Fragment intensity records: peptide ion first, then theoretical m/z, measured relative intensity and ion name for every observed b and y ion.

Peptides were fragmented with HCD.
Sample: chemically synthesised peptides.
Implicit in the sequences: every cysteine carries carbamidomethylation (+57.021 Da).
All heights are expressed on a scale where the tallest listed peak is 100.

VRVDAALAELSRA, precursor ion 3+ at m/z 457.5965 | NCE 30
<pre>
mz 246.16 abund 3 "y2"
mz 306.68 abund 3 "b6^2"
mz 323.68 abund 2 "y6^2"
mz 333.19 abund 20 "y3"
mz 363.22 abund 3 "b7^2"
mz 446.27 abund 40 "y4"
mz 470.27 abund 16 "b4"
mz 541.31 abund 29 "b5"
mz 558.31 abund 2 "y11^2"
mz 575.31 abund 50 "y5"
mz 612.35 abund 100 "b6"
mz 641.37 abund 1 "b12^2"
mz 646.35 abund 60 "y6"
mz 725.43 abund 35 "b7"
mz 759.44 abund 11 "y7"
mz 796.47 abund 6 "b8"
mz 925.51 abund 5 "b9"
</pre>

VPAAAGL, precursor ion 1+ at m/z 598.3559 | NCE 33
<pre>
mz 189.12 abund 24 "y2"
mz 197.13 abund 55 "b2"
mz 260.16 abund 16 "y3"
mz 268.17 abund 62 "b3"
mz 331.20 abund 16 "y4"
mz 339.20 abund 100 "b4"
mz 410.24 abund 63 "b5"
mz 467.26 abund 30 "b6"
mz 499.29 abund 93 "y6"
</pre>

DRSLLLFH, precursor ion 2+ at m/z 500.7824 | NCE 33
<pre>
mz 156.08 abund 100 "y1"
mz 272.14 abund 2 "b2"
mz 303.15 abund 20 "y2"
mz 359.17 abund 1 "b3"
mz 416.23 abund 3 "y3"
mz 443.27 abund 7 "y7^2"
mz 472.25 abund 4 "b4"
mz 529.31 abund 1 "y4"
mz 585.34 abund 20 "b5"
mz 698.42 abund 39 "b6"
mz 729.43 abund 1 "y6"
mz 845.49 abund 36 "b7"
</pre>

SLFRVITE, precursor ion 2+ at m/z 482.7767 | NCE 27
<pre>
mz 148.06 abund 34 "y1"
mz 201.12 abund 21 "b2"
mz 249.11 abund 59 "y2"
mz 302.18 abund 2 "b5^2"
mz 358.73 abund 2 "b6^2"
mz 362.19 abund 1 "y3"
mz 409.25 abund 4 "b7^2"
mz 504.29 abund 7 "b4"
mz 603.36 abund 21 "b5"
mz 617.36 abund 15 "y5"
mz 716.45 abund 73 "b6"
mz 764.43 abund 100 "y6"
mz 817.49 abund 26 "b7"
mz 877.51 abund 2 "y7"
</pre>

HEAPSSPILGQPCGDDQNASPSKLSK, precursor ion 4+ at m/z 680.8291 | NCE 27
<pre>
mz 234.14 abund 2 "y2"
mz 267.11 abund 2 "b2"
mz 338.15 abund 4 "b3"
mz 347.23 abund 2 "y3"
mz 353.66 abund 11 "b7^2"
mz 410.20 abund 8 "b8^2"
mz 466.75 abund 10 "b9^2"
mz 495.26 abund 6 "b10^2"
mz 522.23 abund 1 "b5"
mz 535.25 abund 12 "y15^3"
mz 559.29 abund 1 "b11^2"
mz 609.26 abund 16 "b6"
mz 634.64 abund 1 "y18^3"
mz 659.41 abund 7 "y6"
mz 673.83 abund 2 "y13^2"
mz 704.68 abund 5 "y20^3"
mz 746.44 abund 4 "y7"
mz 753.85 abund 4 "y14^2"
mz 802.37 abund 100 "y15^2"
mz 817.48 abund 2 "y8"
mz 819.40 abund 44 "b8"
mz 866.40 abund 2 "y16^2"
mz 894.91 abund 26 "y17^2"
mz 931.52 abund 1 "y9"
mz 932.48 abund 5 "b9"
mz 951.45 abund 13 "y18^2"
mz 989.51 abund 3 "b10"
mz 1008.00 abund 2 "y19^2"
mz 1059.58 abund 2 "y10"
mz 1117.56 abund 4 "b11"
mz 1174.61 abund 1 "y11"
mz 1346.65 abund 2 "y13"
</pre>

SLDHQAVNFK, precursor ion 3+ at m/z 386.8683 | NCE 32
<pre>
mz 147.11 abund 99 "y1"
mz 201.12 abund 31 "b2"
mz 227.11 abund 2 "b4^2"
mz 254.15 abund 5 "y4^2"
mz 294.18 abund 100 "y2"
mz 408.22 abund 81 "y3"
mz 422.23 abund 70 "y7^2"
mz 479.74 abund 40 "y8^2"
mz 507.29 abund 38 "y4"
mz 536.28 abund 9 "y9^2"
mz 578.33 abund 74 "y5"
mz 581.27 abund 13 "b5"
mz 652.30 abund 15 "b6"
mz 706.39 abund 62 "y6"
mz 843.45 abund 3 "y7"
</pre>

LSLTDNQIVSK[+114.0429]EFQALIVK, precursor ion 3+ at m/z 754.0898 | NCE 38
<pre>
mz 147.11 abund 60 "y1"
mz 201.12 abund 100 "b2"
mz 246.18 abund 78 "y2"
mz 314.21 abund 4 "b3"
mz 359.27 abund 45 "y3"
mz 415.26 abund 10 "b4"
mz 472.35 abund 36 "y4"
mz 530.28 abund 10 "b5"
mz 543.39 abund 49 "y5"
mz 595.35 abund 10 "y9^2"
mz 638.87 abund 8 "y10^2"
mz 644.33 abund 8 "b6"
mz 657.36 abund 5 "b11^2"
mz 671.45 abund 29 "y6"
mz 772.38 abund 23 "b7"
mz 818.51 abund 59 "y7"
mz 859.44 abund 6 "b14^2"
mz 885.47 abund 5 "b8"
mz 947.56 abund 55 "y8"
mz 1189.69 abund 17 "y9"
mz 1276.73 abund 60 "y10"
mz 1375.79 abund 52 "y11"
mz 1488.88 abund 14 "y12"
</pre>

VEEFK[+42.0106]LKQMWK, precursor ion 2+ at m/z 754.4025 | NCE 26
<pre>
mz 147.11 abund 35 "y1"
mz 229.12 abund 39 "b2"
mz 333.19 abund 41 "y2"
mz 358.16 abund 26 "b3"
mz 464.23 abund 22 "y3"
mz 502.29 abund 3 "y7^2"
mz 505.23 abund 7 "b4"
mz 522.79 abund 7 "b8^2"
mz 575.83 abund 43 "y8^2"
mz 588.31 abund 3 "b9^2"
mz 592.29 abund 28 "y4"
mz 640.35 abund 100 "y9^2"
mz 675.33 abund 18 "b5"
mz 681.35 abund 13 "b10^2"
mz 704.87 abund 60 "y10^2"
mz 720.39 abund 39 "y5"
mz 788.42 abund 22 "b6"
mz 833.47 abund 51 "y6"
mz 916.51 abund 8 "b7"
mz 1003.58 abund 39 "y7"
mz 1044.57 abund 20 "b8"
mz 1150.64 abund 29 "y8"
mz 1175.61 abund 43 "b9"
mz 1279.69 abund 35 "y9"
mz 1361.69 abund 19 "b10"
</pre>